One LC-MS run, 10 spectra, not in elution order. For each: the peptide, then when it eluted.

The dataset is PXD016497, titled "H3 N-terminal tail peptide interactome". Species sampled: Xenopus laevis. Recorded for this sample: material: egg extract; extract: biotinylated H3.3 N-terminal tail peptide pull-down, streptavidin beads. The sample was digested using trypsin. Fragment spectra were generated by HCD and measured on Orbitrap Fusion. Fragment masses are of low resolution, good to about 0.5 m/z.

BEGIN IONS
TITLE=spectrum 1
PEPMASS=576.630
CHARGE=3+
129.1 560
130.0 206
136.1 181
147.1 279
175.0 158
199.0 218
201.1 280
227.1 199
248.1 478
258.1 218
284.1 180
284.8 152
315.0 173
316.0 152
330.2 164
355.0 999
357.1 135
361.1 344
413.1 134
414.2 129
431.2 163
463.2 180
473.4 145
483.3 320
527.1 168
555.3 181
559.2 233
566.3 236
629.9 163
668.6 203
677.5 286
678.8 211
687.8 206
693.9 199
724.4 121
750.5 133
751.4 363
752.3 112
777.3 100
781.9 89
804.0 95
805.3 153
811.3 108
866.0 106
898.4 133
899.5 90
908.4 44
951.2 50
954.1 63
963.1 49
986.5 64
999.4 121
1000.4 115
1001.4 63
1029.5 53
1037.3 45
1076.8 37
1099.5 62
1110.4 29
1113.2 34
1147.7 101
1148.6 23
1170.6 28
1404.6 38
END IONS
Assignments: y1-H2O 129.1 | y1 147.1 | a2 248.1 | b2-H2O 258.1 | y2 284.1 | y3 355.0 | b3-H2O 357.1 | y5 483.3 | y11-H2O 2+ 555.3 | b10 2+ 559.2 | y13 2+ 677.5 | b13 2+ 687.8 | y7 724.4 | y8 811.3 | y9 898.4 | y9 M+1 899.5 | b9-H2O 986.5 | y10 999.4 | b10-H2O 1099.5 | y11-NH3 1110.4
Best match: QFVPEQTSSLQGAAHK [very high]
Elution time: 29.6 minutes

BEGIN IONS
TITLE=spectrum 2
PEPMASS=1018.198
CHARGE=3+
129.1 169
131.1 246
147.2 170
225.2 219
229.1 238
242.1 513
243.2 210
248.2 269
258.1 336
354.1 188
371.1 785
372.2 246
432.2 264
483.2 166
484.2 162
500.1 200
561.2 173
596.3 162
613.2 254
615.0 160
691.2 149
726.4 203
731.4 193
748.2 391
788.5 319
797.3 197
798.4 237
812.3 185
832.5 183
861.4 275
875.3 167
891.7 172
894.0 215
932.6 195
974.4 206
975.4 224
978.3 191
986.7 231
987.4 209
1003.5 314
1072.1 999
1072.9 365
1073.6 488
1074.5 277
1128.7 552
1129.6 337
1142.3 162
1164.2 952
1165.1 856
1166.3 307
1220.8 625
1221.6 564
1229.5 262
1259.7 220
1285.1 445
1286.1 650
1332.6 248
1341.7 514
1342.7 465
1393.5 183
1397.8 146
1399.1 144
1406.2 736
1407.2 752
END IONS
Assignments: y1-H2O 129.1 | y1 147.2 | b2-NH3 225.2 | b2 242.1 | y2 248.2 | b3-NH3 354.1 | b3 371.1 | b3 M+1 372.2 | y4 432.2 | y5 561.2 | b5-NH3 596.3 | b5 613.2 | b6 726.4 | y7 731.4 | y8 788.5 | b16 2+ 861.4 | y19 2+ 987.4 | y10 1003.5 | y21 2+ 1072.1 | y22 2+ 1128.7 | y23 2+ 1164.2 | y24 2+ 1220.8 | y25 2+ 1285.1 | y13 1332.6 | y26 2+ 1341.7 | y27 2+ 1406.2
Best match: IQELEIALGLRNPSGEEEASQGAVEALTK [very high]
Elution time: 91.5 minutes

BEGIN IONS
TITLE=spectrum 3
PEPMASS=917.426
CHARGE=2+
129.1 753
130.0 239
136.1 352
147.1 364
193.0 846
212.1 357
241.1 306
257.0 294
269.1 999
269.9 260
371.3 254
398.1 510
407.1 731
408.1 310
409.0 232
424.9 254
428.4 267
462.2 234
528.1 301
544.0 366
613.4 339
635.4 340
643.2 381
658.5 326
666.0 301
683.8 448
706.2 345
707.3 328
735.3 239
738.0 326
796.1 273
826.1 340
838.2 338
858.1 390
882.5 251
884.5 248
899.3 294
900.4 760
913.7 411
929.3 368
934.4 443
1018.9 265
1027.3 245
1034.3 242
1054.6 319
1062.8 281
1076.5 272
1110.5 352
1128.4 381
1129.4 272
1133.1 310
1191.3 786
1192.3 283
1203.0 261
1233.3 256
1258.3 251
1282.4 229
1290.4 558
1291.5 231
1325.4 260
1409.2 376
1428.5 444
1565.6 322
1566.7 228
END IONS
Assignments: y1-H2O 129.1 | imm. Y 136.1 | y1 147.1 | a2 241.1 | b2 269.1 | b3-H2O 398.1 | y3 407.1 | b4 544.0 | b10 2+ 613.4 | b5 643.2 | y6 706.2 | b7-H2O 882.5 | b7 900.4 | y8 934.4 | b9 1128.4 | b9 M+1 1129.4 | y10 1191.3 | y10 M+1 1192.3 | y11 1290.4 | y11 M+1 1291.5 | y13 1565.6 | y13 M+1 1566.7
Best match: HMFQVAWNNPSDPYK [very high]
Elution time: 59.4 minutes

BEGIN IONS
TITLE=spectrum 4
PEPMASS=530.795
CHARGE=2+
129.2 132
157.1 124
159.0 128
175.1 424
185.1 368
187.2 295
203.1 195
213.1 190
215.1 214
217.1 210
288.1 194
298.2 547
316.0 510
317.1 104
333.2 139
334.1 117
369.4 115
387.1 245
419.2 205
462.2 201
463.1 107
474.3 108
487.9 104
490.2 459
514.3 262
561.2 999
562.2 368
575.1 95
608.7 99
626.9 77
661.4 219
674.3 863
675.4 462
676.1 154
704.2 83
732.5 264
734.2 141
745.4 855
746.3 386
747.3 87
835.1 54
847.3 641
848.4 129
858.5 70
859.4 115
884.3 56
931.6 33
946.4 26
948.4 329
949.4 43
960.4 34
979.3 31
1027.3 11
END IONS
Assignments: y1-H2O 157.1 | y1 175.1 | b2 203.1 | a3 or y2 288.1 | b3-H2O 298.2 | b3 316.0 | b4 387.1 | y3 419.2 | y4 490.2 | y5 561.2 | y5 M+1 562.2 | y6 674.3 | y6 M+1 675.4 | y7 745.4 | y7 M+1 746.3 | y8 858.5
Best match: DSLALAAMLR [very high]
Elution time: 86.8 minutes

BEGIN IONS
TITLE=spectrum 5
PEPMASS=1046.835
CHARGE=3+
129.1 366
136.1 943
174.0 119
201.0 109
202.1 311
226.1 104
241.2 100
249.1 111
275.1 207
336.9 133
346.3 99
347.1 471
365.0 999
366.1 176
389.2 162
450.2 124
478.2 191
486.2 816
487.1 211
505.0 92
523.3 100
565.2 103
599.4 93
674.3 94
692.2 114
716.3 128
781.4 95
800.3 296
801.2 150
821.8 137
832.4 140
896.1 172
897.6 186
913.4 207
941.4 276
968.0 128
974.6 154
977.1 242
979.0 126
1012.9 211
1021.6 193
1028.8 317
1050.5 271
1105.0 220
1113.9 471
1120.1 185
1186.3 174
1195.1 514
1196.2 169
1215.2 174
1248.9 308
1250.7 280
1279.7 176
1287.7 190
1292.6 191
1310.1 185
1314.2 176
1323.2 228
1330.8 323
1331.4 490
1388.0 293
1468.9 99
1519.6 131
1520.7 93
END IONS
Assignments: y1-H2O 129.1 | imm. Y 136.1 | a2 174.0 | b2 202.1 | y3 275.1 | b3-H2O 347.1 | b3 365.0 | b3 M+1 366.1 | y4 389.2 | a4 450.2 | b4 478.2 | y5 486.2 | y5 M+1 487.1 | b5 565.2 | y6 599.4 | y8 800.3 | y8 M+1 801.2 | b8 or y9 913.4 | y17 2+ 941.4 | y18-H2O 2+ 968.0 | y18 2+ 977.1 | y19 2+ 1012.9 | y10 1050.5 | b20 2+ or y21 2+ 1113.9 | y22 2+ 1195.1 | y24 2+ 1287.7 | y12 1292.6 | y25 2+ 1331.4 | y26 2+ 1388.0
Best match: NSYISGQYSDAASFQNLNQHLNSLPNGAK [very high]
Elution time: 73.3 minutes

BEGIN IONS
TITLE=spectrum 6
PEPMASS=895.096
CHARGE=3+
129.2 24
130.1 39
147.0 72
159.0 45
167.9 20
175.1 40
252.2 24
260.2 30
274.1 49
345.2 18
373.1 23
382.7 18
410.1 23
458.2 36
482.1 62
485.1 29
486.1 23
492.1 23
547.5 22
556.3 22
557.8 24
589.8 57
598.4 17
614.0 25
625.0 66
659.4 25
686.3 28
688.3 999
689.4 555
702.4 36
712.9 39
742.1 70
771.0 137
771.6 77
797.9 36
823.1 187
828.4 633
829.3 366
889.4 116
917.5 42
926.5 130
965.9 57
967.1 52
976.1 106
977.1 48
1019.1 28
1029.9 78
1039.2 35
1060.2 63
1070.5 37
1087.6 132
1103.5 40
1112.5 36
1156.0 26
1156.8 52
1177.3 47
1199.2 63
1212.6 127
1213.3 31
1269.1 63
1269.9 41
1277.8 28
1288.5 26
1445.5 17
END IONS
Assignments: y1-NH3 130.1 | y1 147.0 | imm. W 159.0 | y2 260.2 | b4 373.1 | b6 625.0 | b13-H2O 2+ 688.3 | y21 3+ 771.0 | y23 3+ 823.1 | precursor-H2O 3+ 889.4 | b18 2+ 926.5 | y18 2+ 965.9 | b19 2+ 976.1 | y19 2+ 1029.9 | y20 2+ 1087.6 | b21 2+ 1112.5 | y21 2+ 1156.0 | b23 2+ 1212.6 | b24 2+ 1269.1
Best match: TDGVHDKDNTRPGGNSAEVWSEAIK [very high]
Elution time: 32.7 minutes

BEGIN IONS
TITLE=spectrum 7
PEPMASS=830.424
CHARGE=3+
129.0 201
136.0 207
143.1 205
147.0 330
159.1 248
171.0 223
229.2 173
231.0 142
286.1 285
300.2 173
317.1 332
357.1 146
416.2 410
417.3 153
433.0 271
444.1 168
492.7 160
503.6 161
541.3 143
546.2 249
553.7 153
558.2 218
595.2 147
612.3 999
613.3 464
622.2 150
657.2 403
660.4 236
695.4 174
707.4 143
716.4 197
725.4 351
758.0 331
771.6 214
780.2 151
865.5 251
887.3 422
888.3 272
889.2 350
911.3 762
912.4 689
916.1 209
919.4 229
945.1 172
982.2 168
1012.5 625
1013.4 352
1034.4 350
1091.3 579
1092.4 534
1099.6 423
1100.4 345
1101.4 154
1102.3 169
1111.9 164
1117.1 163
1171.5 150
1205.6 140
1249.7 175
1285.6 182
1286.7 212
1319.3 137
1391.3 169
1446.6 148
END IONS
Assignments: y1-H2O 129.0 | y1 147.0 | y3 2+ 159.1 | y3 317.1 | y4 416.2 | y4 M+1 417.3 | b8 2+ 444.1 | b10 2+ 546.2 | b5 558.2 | y6-NH3 595.2 | y6 612.3 | y6 M+1 613.3 | b6 657.2 | b12 2+ 660.4 | y7-H2O 707.4 | y7 725.4 | b8 887.3 | b8 M+1 888.3 | y9 911.3 | y10 1012.5 | y10 M+1 1013.4 | b9 1034.4 | b10 1091.3 | y11 1099.6 | y11 M+1 1100.4 | y13 1285.6
Best match: SFGHEVTEFGLDASTGELPVVGIK [very high]
Elution time: 95.9 minutes

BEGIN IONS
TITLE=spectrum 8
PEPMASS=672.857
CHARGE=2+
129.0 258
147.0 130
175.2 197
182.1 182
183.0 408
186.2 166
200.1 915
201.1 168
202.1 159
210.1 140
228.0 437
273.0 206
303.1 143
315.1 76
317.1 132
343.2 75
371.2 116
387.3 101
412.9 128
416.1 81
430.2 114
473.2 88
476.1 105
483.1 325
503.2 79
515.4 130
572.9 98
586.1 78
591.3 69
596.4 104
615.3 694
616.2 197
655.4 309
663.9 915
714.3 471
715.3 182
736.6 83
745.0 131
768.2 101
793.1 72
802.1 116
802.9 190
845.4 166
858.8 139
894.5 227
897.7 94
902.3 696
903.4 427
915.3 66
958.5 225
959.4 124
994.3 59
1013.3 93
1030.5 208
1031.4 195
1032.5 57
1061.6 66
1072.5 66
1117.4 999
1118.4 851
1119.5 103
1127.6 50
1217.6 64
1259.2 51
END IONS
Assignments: y1 175.2 | a2 200.1 | b2-H2O 210.1 | b2 228.0 | b3 315.1 | y3 317.1 | y4 430.2 | b5-NH3 483.1 | y6 615.3 | y6 M+1 616.2 | precursor-H2O 2+ 663.9 | y7 714.3 | y7 M+1 715.3 | y8 845.4 | y9 902.3 | y9 M+1 903.4 | b9 915.3 | y10-NH3 1013.3 | y10 1030.5 | y11 1117.4 | y11 M+1 1118.4
Best match: QVSQGMVGQLAAR [very high]
Elution time: 38.1 minutes

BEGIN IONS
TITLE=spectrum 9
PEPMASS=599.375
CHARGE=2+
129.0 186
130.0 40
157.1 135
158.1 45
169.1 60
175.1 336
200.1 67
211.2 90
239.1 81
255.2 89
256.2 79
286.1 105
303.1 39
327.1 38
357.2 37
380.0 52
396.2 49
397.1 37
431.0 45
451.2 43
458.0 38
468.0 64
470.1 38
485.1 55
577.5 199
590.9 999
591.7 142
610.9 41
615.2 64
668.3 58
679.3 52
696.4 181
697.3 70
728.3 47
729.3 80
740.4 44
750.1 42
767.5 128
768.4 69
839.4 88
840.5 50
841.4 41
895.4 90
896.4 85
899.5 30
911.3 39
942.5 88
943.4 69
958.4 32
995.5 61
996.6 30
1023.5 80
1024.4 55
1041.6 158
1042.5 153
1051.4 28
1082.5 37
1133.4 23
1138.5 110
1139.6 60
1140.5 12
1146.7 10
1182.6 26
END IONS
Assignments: a1 129.0 | y1-H2O 157.1 | y1 175.1 | b2-NH3 239.1 | b2 256.2 | y2-NH3 286.1 | y2 303.1 | b3 357.2 | y3 431.0 | b4 470.1 | y5 615.2 | b6 696.4 | b6 M+1 697.3 | y6 728.3 | b7 767.5 | b7 M+1 768.4 | b8 895.4 | y8 942.5 | a9 995.5 | y9 1041.6
Best match: RVTILIAQQR [very high]
Elution time: 26.9 minutes

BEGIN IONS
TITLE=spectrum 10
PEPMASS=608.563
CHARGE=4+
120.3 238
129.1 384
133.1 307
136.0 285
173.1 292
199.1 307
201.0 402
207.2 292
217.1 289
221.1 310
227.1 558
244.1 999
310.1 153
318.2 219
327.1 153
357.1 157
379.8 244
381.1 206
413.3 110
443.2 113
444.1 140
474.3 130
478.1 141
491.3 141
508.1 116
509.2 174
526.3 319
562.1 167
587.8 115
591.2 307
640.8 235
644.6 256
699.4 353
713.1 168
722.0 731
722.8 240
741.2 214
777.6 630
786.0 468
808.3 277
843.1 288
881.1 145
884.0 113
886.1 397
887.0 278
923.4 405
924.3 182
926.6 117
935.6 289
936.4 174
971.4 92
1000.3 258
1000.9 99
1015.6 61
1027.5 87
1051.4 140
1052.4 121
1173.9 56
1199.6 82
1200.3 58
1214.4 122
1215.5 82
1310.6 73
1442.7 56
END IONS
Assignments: y1-H2O 129.1 | imm. Y 136.0 | a2 207.2 | b2-H2O or b4 2+ 217.1 | y2-NH3 227.1 | y2 244.1 | b3-H2O 318.2 | y3 381.1 | y4-H2O 491.3 | y4 509.2 | y8 2+ 526.3 | b5 562.1 | y14 3+ 591.2 | y17 3+ 699.4 | y11 2+ 722.0 | y12 2+ 786.0 | y6 808.3 | y14 2+ 886.1 | y7 923.4 | y7 M+1 924.3 | y15-H2O 2+ 926.6 | y15 2+ 935.6 | b9-H2O 971.4 | y16 2+ 1000.3 | y8 1051.4 | b11-H2O 1199.6 | y9 1214.4 | y9 M+1 1215.5 | y10-NH3 1310.6 | y11 1442.7
Best match: FSTPEVSLQDIYKDWIQHPK [very high]
Elution time: 95.0 minutes